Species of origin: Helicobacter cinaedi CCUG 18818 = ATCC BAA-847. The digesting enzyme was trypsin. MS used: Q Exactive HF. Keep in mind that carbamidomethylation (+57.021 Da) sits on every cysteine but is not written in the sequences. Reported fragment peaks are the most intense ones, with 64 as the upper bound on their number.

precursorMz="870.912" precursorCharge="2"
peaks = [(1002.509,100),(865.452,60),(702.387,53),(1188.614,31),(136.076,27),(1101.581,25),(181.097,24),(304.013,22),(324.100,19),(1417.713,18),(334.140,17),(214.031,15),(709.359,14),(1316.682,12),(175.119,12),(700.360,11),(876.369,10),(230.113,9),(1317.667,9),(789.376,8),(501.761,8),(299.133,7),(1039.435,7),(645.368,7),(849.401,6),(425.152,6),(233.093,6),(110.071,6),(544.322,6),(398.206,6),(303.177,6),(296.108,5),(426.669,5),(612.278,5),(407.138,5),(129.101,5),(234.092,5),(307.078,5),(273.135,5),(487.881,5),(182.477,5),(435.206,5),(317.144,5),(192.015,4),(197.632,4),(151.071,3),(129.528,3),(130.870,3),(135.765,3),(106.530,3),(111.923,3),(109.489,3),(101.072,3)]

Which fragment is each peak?
y1 at 175.12, y2 at 303.18, y4 at 544.32, y5 at 645.37, y6 at 702.39, y7 at 865.45, y8 at 1002.51, y8++ at 501.76, y9 at 1101.58, y10 at 1188.61, y11 at 1316.68, y12 at 1417.71, y12++ at 709.36, y13++ at 789.38, b2 at 324.10, b3 at 425.15, b7 at 876.37, b8 at 1039.44, y12-H2O++ at 700.36, b3-H2O at 407.14, a2 at 296.11, internal TQ at 230.11, internal TQS-H2O at 299.13, internal TQS at 317.14, Imm-Q at 101.07, Imm-H at 110.07, Imm-Y at 136.08

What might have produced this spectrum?
YCTQSVHYGTQIQR, probability 0.99